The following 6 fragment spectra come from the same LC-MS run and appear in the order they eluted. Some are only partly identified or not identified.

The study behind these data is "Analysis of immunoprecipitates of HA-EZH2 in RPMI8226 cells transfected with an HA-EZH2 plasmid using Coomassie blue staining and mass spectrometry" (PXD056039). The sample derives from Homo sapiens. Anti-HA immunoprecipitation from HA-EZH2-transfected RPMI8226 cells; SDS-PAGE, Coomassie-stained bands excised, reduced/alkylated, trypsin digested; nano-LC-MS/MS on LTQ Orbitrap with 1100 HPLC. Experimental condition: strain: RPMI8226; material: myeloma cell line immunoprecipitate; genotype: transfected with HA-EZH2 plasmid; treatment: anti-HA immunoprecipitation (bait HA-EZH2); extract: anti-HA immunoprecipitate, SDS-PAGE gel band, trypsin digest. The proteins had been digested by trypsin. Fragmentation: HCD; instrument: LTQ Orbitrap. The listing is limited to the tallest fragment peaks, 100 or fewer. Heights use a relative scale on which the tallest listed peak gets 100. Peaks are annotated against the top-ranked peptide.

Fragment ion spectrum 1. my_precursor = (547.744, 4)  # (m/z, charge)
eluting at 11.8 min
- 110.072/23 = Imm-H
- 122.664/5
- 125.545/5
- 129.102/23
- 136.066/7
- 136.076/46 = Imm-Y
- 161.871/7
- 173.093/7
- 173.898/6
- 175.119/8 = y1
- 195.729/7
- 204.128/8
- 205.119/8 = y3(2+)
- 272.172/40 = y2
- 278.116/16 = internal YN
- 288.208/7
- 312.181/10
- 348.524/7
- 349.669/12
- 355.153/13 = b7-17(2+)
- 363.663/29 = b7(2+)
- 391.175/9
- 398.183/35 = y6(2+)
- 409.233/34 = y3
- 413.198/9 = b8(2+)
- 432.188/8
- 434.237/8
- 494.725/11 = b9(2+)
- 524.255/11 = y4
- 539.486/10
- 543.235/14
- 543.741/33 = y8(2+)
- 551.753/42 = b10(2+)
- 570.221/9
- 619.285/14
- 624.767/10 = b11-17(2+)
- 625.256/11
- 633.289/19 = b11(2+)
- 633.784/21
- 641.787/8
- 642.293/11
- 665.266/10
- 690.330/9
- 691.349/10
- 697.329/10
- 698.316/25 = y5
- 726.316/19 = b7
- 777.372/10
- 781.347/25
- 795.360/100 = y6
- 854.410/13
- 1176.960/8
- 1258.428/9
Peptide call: KDGSSNHVYNYQPC[Propionamide]DHPR [moderate]

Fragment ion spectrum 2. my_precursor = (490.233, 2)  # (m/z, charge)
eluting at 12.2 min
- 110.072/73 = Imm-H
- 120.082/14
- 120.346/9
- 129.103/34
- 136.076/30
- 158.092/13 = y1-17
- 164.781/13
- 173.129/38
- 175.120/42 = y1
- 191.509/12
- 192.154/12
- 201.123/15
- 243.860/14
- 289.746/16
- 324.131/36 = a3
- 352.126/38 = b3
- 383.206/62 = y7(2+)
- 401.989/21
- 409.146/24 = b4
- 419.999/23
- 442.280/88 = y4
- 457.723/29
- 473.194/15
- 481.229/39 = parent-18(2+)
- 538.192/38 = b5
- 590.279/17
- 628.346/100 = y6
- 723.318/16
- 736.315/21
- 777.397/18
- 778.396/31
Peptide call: [Formyl]-ADHGEPIGR [strong]
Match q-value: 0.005

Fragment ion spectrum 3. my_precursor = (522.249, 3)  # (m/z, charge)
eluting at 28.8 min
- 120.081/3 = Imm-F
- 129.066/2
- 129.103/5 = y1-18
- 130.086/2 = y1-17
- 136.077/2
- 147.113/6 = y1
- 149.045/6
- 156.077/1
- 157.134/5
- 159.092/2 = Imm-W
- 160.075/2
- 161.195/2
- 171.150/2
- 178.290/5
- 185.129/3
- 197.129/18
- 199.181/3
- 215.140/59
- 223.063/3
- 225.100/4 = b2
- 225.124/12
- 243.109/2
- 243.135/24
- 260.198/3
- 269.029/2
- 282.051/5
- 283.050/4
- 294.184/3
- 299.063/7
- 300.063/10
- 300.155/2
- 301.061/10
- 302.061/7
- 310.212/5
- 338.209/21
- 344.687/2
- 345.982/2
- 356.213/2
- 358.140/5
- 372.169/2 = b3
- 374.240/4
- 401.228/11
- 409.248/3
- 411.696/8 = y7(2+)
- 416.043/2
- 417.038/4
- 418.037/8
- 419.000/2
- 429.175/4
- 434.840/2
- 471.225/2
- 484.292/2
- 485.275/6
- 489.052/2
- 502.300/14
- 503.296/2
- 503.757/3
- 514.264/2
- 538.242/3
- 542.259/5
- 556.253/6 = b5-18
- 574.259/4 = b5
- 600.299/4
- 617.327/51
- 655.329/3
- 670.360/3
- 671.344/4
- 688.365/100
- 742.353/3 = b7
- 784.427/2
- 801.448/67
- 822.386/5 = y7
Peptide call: SHFTTPAPM[Oxidation]SSAWK at M+1 [very weak]

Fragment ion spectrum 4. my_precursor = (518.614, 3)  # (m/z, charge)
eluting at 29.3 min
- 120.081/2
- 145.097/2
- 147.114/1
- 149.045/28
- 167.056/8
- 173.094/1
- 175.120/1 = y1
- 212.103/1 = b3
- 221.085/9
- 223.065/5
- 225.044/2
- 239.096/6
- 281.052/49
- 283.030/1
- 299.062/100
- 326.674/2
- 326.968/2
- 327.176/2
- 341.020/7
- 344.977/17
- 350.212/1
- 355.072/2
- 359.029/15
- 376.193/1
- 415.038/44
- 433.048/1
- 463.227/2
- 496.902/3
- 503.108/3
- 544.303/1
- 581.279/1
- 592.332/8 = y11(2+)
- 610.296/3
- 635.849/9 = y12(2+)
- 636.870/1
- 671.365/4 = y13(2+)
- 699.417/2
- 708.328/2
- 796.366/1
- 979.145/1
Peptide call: GGPASPGGLQGLETRR at M+1 [moderate]

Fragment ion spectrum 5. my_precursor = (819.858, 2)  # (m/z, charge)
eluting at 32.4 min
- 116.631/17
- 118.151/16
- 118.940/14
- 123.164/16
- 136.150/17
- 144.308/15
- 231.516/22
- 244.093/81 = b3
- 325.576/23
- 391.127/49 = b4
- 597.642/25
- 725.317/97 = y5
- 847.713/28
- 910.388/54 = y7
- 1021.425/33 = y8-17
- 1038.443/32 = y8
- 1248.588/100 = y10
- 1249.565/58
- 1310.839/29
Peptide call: DAGM[Oxidation]PIQGQPC[Propionamide]FC[Carbamidomethyl]K [weak]

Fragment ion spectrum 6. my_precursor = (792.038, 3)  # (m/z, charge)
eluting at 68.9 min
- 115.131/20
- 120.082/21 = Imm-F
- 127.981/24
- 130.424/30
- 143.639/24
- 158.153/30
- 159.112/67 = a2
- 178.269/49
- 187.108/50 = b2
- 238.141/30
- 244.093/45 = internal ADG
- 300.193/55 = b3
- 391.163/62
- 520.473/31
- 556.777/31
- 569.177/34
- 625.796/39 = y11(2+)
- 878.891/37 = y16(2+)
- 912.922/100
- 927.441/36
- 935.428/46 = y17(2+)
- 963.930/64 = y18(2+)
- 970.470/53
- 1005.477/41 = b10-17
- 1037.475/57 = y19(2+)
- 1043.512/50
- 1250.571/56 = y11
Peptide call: SVLFGLM[Oxidation]NSGTPEDSEFRADGK at M+1 [strong]
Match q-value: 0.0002
Protein: Serine/threonine-protein kinase haspin (HASPIN, Q8TF76)